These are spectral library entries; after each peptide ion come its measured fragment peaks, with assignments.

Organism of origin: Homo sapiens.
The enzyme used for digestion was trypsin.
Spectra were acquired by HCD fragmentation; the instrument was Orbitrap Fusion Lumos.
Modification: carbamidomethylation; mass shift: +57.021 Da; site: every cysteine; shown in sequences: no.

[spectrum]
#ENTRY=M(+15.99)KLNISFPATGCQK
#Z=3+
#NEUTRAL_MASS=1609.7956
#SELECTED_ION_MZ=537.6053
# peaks
136.075   33;
141.102   63 = int PA-CO;
147.113   38 = y1;
169.097   77 = int PA;
180.102   45;
181.542   50;
207.113   27;
223.063   25;
234.124   55;
270.145   29 = int PAT;
299.062   106;
301.059   115;
320.678   23;
343.190   26 = b6-H2O++;
372.179   113 = y7-H2O++;
381.184   539 = y7++;
417.035   76;
435.202   27 = y3;
454.718   41 = y8++;
458.243   31;
475.200   26 = y4-NH3;
481.226   26;
492.223   127 = y4;
503.264   85 = b4;
505.105   76;
516.639   23;
554.257   46;
555.259   78;
561.787   28;
572.285   36;
590.296   33;
593.271   358 = y5;
615.255   33 = int PATGCQ;
616.349   87 = b5;
618.329   39;
623.322   24;
639.383   26 = b6-CH4SO;
646.297   38 = y6-H2O;
664.308   321 = y6;
667.340   110;
675.841   128;
676.342   130;
685.370   149 = b6-H2O;
702.329   57;
703.380   161 = b6;
713.805   24;
714.307   51;
717.360   36;
737.365   41;
743.349   73 = y7-H2O;
749.856   47;
750.372   37;
761.360   999 = y7;
786.449   50 = b7-CH4SO;
796.366   24;
807.460   31;
814.375   89;
815.414   23;
822.453   23 = a7;
832.438   29 = b7-H2O;
833.430   30 = b7-NH3;
850.448   186 = b7;
908.428   78 = y8;
971.427   72
Conf.: secure